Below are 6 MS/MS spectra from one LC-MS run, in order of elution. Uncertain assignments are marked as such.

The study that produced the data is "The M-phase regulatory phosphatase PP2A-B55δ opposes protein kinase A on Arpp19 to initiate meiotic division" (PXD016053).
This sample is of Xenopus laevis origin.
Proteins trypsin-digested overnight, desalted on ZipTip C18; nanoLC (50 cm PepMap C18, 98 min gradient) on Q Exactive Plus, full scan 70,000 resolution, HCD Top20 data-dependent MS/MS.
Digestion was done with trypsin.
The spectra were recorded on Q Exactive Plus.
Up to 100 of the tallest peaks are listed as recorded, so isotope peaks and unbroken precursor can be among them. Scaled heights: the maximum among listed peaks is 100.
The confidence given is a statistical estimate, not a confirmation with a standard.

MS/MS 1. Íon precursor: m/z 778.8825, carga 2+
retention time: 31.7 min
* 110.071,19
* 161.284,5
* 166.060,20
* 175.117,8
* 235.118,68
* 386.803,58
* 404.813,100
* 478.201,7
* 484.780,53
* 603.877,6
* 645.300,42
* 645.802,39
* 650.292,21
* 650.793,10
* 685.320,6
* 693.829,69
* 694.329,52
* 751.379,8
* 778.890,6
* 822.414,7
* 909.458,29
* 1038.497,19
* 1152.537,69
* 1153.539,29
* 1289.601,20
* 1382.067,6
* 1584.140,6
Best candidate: VAPHNESAWNYLR
Estimated confidence: 0.99
Monoisotopic mass: 1555.7532 Da; Precursor error: -1.8 ppm; Matched intensity: 63%; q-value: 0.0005
Peak assignments:
1152.54	y9
693.83	y11++
235.12	int. PH
694.33	y11++ isotope
645.30	y10++
645.80	y10++ isotope
909.46	y7
1153.54	y9 isotope
1289.60	y10
1038.50	y8
110.07	imm H
751.38	y5
175.12	y1
822.41	y6
478.20	int. PHNE
685.32	y11-NH3++

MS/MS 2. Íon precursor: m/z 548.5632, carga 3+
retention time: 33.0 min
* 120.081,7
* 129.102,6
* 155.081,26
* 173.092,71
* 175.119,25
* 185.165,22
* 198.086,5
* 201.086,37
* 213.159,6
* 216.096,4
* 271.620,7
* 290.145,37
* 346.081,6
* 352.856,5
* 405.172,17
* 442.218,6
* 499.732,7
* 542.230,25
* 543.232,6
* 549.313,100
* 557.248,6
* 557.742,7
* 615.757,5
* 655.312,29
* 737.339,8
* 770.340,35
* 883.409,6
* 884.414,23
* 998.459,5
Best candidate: AEGGTDDDLDLHDDR
Estimated confidence: 0.99
Monoisotopic mass: 1642.6707 Da; Precursor error: -1.8 ppm; Matched intensity: 60%; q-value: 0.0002
Peak assignments:
173.09	a2
201.09	b2
290.15	y2
770.34	y6
655.31	y5
175.12	y1
542.23	y4
405.17	y3
499.73	y8++
271.62	y4++
543.23	y4 isotope
557.25	y9++
883.41	y7
442.22	y7++
998.46	y8
198.09	int. GGT-H2O
216.10	int. GGT

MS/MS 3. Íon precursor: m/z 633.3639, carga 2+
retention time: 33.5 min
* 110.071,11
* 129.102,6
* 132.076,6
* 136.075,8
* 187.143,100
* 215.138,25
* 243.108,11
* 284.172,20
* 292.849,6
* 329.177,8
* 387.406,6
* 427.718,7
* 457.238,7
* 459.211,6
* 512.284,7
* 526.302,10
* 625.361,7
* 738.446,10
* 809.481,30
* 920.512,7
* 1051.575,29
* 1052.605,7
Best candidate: TINQALLDLHK
Estimated confidence: 0.99
Monoisotopic mass: 1264.7139 Da; Precursor error: -0.5 ppm; Matched intensity: 86%; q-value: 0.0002; Source protein: Ferritin (MGC53066, Q7ZWW3); Species: Xenopus laevis
Peak assignments:
187.14	a2
809.48	y7
1051.58	y9
215.14	b2
284.17	y2
243.11	int. NQ
110.07	imm H
738.45	y6
526.30	y9++
329.18	b3
512.28	y4
920.51	y8-NH3
625.36	y5
457.24	b4
129.10	y1-H2O

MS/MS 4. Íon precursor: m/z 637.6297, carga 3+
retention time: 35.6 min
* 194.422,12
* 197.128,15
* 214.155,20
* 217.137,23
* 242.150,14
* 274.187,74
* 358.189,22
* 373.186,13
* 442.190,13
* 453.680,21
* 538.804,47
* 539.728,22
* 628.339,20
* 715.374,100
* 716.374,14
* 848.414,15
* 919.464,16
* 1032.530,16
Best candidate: MLQYMQGGGETPQTDVR
Estimated confidence: 0.60
Peak assignments:
715.37	y6
274.19	y2
217.14	a2
358.19	y6++
214.16	int. LQ-CO
716.37	y6 isotope
242.15	int. LQ
373.19	b3
442.19	int. PQTD

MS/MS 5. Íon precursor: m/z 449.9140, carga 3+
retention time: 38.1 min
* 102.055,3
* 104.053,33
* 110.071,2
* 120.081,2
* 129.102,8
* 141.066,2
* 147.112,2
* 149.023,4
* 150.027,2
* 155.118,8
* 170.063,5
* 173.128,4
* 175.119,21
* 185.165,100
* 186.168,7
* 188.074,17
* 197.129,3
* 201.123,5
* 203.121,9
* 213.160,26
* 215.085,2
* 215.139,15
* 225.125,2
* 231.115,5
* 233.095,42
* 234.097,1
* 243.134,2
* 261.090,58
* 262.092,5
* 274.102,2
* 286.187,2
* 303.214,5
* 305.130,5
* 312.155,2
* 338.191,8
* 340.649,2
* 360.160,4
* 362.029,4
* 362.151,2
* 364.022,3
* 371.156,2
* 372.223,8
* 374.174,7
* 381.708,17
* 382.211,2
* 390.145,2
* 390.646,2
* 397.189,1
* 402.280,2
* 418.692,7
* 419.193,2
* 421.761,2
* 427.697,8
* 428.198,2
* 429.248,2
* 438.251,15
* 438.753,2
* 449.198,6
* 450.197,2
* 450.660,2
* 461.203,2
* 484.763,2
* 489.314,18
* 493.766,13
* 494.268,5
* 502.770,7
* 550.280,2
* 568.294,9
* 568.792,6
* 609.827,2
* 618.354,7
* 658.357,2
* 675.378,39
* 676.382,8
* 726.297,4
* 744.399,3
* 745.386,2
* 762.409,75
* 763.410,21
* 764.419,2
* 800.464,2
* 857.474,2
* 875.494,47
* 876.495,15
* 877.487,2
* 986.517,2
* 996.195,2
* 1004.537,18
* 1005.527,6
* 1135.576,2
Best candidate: LVMELSGESVKR
Estimated confidence: 0.99
Monoisotopic mass: 1346.7228 Da; Precursor error: -1.9 ppm; Matched intensity: 83%; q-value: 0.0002
Peak assignments:
185.17	a2
762.41	y7
261.09	int. ME
875.49	y8
233.10	int. ME-CO
675.38	y6
104.05	imm M
213.16	b2
763.41	y7 isotope
175.12	y1
1004.54	y9
489.31	y4
381.71	y7++
438.25	y8++
876.50	y8 isotope
215.14	int. EL-CO
493.77	y9-H2O++
568.29	y10++
203.12	int. VM-CO
676.38	y6 isotope
338.19	y6++
186.17	a2 isotope
618.35	y5
374.17	int. MEL
502.77	y9++
568.79	y10++ isotope
201.12	int. LS
303.21	y2
494.27	y9-H2O++ isotope
231.12	int. VM
262.09	int. ME isotope
360.16	int. VME
173.13	int. LS-CO
744.40	y7-H2O
102.06	imm E
382.21	y7++ isotope
402.28	y3
286.19	y2-NH3
438.75	y8++ isotope
274.10	int. SGE
986.52	y9-H2O
429.25	y8-H2O++
461.20	int. MELS
764.42	y7 2nd isotope
243.13	int. EL
1135.58	y10
658.36	y6-NH3
745.39	y7-NH3
225.13	int. EL-H2O
234.10	int. ME-CO isotope

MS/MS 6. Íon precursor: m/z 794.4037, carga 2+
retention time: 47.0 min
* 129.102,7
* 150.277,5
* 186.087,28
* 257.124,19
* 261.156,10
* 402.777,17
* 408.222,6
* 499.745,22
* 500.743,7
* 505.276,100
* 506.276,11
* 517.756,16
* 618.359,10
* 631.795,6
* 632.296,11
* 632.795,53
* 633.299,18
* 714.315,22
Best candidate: GQALDNEEIIPFNK
Estimated confidence: 0.90
Monoisotopic mass: 1586.7940 Da; Precursor error: -0.7 ppm; Matched intensity: 52%; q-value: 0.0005
Peak assignments:
505.28	y4
186.09	b2
257.12	b3
506.28	y4 isotope
261.16	y2
618.36	y5
129.10	y1-H2O
408.22	y3